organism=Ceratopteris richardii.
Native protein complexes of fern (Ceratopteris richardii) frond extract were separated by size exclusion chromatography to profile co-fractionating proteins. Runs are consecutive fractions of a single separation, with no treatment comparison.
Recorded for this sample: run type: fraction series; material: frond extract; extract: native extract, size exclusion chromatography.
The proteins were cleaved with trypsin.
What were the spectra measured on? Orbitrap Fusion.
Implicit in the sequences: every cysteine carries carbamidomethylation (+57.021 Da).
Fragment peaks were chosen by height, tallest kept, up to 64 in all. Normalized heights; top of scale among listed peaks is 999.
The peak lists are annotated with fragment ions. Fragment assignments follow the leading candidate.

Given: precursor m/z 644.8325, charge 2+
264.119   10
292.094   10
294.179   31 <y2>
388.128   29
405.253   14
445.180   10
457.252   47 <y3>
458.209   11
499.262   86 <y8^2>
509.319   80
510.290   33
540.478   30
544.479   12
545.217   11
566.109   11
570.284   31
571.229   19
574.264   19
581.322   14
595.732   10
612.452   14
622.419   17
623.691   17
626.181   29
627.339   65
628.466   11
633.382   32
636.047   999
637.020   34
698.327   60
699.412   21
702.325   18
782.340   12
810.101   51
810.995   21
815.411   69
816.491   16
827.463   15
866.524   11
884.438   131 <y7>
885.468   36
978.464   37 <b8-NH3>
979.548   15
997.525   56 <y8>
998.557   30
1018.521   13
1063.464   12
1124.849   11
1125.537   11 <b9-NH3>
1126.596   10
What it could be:
  QYLGEQLYFK (confidence 90%)
Mods: none
Molecular formula: C62H89N13O17
Precursor error: +0.4 ppm
Backbone bonds with an ion: 4 of 9
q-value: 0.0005
Order taken from the database: Q1-Y2, G4-L7, F9-K10